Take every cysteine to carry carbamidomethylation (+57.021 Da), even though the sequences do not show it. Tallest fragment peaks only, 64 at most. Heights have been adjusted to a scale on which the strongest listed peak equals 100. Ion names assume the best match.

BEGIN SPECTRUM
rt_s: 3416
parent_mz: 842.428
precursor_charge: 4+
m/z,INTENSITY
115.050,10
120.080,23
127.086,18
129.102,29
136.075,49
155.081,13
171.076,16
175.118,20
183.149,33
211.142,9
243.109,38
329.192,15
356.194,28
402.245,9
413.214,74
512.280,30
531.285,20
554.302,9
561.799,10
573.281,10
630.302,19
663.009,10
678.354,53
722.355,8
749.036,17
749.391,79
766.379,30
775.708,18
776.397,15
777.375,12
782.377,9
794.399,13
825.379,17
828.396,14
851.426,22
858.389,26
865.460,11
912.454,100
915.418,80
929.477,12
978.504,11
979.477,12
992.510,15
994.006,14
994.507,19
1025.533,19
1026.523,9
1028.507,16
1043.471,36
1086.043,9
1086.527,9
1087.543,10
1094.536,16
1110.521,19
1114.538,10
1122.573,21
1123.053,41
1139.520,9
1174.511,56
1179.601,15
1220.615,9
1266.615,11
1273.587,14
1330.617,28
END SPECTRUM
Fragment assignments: 120.080 F immonium | 136.075 Y immonium | 175.118 y1 | 402.245 y3 | 531.285 y4 | 561.799 y9^2 | 663.009 b18^3 | 678.354 y5 | 749.036 b21^3 | 749.391 y6 | 912.454 y7 | 929.477 b17^2 | 978.504 b9 | 994.006 b18^2 | 994.507 b18^2 iso1 | 1025.533 y8 | 1028.507 b19-18^2 | 1094.536 b20^2 | 1114.538 b21-17^2 | 1123.053 b21^2 | 1179.601 y10
Potential peptides:
1. KTAFQISMAKPRPNSAEESNGPIYAFENLR [very likely, 90%]
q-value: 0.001; Measured neutral mass: 3365.683 Da

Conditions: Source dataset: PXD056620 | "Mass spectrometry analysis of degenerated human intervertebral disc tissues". The origin of the sample is Homo sapiens. FFPE sections lysed in SDS/TEAB, sonicated, S-Trap trypsin digestion, R3 desalting; nanoLC (UltiMate 3000) on Q Exactive HF Orbitrap, DDA, label-free. Sample conditions: material: intervertebral disc; clinical group: degenerative disc disease. The digesting enzyme was trypsin. The fragmentation method was HCD, and the measurements were made on Q Exactive HF.